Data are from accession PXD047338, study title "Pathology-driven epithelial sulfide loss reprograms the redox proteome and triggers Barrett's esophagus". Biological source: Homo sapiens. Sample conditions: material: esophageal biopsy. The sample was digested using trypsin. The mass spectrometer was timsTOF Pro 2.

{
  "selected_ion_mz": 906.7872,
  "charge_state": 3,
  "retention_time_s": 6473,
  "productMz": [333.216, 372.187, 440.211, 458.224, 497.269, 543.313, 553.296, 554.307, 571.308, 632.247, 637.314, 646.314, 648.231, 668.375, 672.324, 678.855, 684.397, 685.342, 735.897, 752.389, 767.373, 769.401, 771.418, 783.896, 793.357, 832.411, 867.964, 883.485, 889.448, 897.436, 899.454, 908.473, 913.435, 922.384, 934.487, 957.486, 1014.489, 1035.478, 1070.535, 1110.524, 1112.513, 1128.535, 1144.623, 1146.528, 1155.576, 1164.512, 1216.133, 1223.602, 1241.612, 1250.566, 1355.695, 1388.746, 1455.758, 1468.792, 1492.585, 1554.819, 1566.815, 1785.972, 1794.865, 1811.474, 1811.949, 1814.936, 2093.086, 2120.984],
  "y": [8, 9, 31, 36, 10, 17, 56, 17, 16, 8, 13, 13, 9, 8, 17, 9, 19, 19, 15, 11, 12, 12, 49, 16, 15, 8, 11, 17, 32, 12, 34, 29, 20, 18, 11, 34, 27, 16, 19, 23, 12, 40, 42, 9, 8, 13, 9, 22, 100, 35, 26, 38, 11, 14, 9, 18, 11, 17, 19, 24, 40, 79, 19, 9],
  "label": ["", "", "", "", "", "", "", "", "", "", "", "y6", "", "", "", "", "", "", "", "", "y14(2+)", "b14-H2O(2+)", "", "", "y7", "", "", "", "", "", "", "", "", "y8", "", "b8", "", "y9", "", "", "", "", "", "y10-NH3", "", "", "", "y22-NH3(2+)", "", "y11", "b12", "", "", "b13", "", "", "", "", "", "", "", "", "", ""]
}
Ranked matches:
1) RVQQM(ox)IGQIDGLISQLEM(ox)DQQAGK, 0.90
Mods: oxidation on M5 and oxidation on M18
Elemental formula: C112H192N34O40S2
Mass error: -2.9 ppm
Cleavages seen: 8 of 23
Protein match: Mitochondrial proton/calcium exchanger protein (LETM1, O95202)
Residues: 611-634
Taxon: Homo sapiens
Observed mass: 2717.340 Da